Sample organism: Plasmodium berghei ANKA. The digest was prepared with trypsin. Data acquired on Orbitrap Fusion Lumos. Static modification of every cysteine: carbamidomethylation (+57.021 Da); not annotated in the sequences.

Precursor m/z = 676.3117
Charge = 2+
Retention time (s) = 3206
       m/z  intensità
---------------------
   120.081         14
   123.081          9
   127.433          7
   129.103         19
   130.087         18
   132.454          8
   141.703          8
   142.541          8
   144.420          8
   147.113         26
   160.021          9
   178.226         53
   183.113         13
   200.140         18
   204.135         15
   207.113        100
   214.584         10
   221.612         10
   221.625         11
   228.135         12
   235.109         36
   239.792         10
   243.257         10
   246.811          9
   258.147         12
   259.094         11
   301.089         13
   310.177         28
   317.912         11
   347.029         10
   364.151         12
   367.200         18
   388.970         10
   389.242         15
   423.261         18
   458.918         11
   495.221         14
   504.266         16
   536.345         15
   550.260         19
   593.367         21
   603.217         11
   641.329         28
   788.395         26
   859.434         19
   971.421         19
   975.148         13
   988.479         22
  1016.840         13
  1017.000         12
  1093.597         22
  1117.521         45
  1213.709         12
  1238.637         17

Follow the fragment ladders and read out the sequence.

Precursor m/z = 676.3117, charge = 2+, neutral mass = 1350.609 Da.

y-ion ladder, read starting at the C-terminus, from H2O plus a proton (19.018):
y1 147.113: +128.095 = K
y3 389.242: +242.129 = maybe E + L/I, or K + N; order not shown
y4 504.266: +115.024 = D
y5 641.329: +137.063 = H
y6 788.395: +147.066 = F
y7 859.434: +71.039 = A
y8 988.479: +129.045 = E
y9 1117.521: +129.042 = E
Subtract the last y ion from the whole peptide (MH+): 234.10 = maybe A + Y, or F + S, or H + P; order not shown

Series: b; read from: N-terminus; start: a proton (1.007):
b2 235.109: +234.102 = maybe A + Y, or F + S, or H + P; order not shown
b3 364.151: +129.042 = E

These steps get as far as <234.102>EEAFHD<242.129>K, leaving the gaps open.

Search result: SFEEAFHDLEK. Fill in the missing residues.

The gap of 234.102 is SF, calculated 234.100.
The gap of 242.129 is LE, calculated 242.127.
Calculated mass 1350.609 Da; observed 1350.609 Da.

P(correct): 99%
Annotation: 147.113 (y(1)), 389.242 (y(3)), 504.266 (y(4)), 641.329 (y(5)), 788.395 (y(6)), 859.434 (y(7)), 988.479 (y(8)), 1117.521 (y(9)), 235.109 (b(2)), 364.151 (b(3)), 129.103 (y(1)-H2O), 130.087 (y(1)-NH3), 258.147 (y(2)-H2O), 550.260 (y(9)-H2O²⁺), 207.113 (a(2)), 259.094 (EE internal), 495.221 (HDLE internal), 120.081 (immonium F)